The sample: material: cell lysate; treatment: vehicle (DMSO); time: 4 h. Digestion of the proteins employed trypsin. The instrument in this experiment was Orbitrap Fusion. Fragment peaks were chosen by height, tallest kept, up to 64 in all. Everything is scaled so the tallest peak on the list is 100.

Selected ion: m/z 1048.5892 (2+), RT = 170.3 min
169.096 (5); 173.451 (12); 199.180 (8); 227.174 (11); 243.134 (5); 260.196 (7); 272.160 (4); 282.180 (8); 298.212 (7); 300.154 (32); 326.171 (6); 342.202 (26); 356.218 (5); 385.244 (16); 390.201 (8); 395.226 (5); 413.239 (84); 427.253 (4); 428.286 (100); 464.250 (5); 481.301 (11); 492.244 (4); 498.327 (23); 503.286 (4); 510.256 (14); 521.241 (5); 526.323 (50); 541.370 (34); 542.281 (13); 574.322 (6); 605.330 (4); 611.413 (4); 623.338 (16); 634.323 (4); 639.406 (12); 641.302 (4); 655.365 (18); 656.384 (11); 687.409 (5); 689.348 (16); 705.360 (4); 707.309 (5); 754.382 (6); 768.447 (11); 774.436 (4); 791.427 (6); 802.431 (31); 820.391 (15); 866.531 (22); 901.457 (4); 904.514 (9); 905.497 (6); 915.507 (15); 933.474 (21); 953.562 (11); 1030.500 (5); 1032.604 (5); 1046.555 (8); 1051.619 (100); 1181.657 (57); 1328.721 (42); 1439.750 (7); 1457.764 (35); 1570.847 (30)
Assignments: 260.196 [y2 +IK] | 428.286 [y4 +PA] | 541.370 [y5 +I] | 866.531 [y8 +PLD] | 953.562 [y9 +S] | 1181.657 [y11 +MP] | 1328.721 [y12 +F] | 1457.764 [y13 +E] | 1570.847 [y14 +I] | 227.174 [b2 +LL] | 342.202 [b3 +D] | 413.239 [b4 +A] | 526.323 [b5 +I] | 639.406 [b6 +I] | 768.447 [b7 +E] | 915.507 [b8 +F] | 1046.555 [b9 +M] | 1032.604 [y10-H2O] | 1439.750 [y13-H2O] | 395.226 [b4-H2O] | 199.180 [a2] | 385.244 [a4] | 498.327 [a5] | 611.413 [a6] | 169.096 [internal PA] | 243.134 [internal IE] | 282.180 [internal IPA] | 298.212 [internal AII] | 300.154 [internal LDA] | 326.171 [internal PLD] | 356.218 [internal IIE] | 390.201 [internal IEF] | 427.253 [internal AIIE] | 503.286 [internal IIEF] | 510.256 [internal PSPLD] | 521.241 [internal IEFM] | 623.338 [internal PSPLDI]
Plausible peptides:
1. LLDAIIEFMPSPLDIPAIK: 0.99
PTMs: none | Elemental formula: C99H162N20O27S | Explained intensity: 69% | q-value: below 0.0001 | Source protein: Elongation factor G (fusA, C0D873) | Organism: [Clostridium] asparagiforme | Precursor neutral mass: 2095.164 Da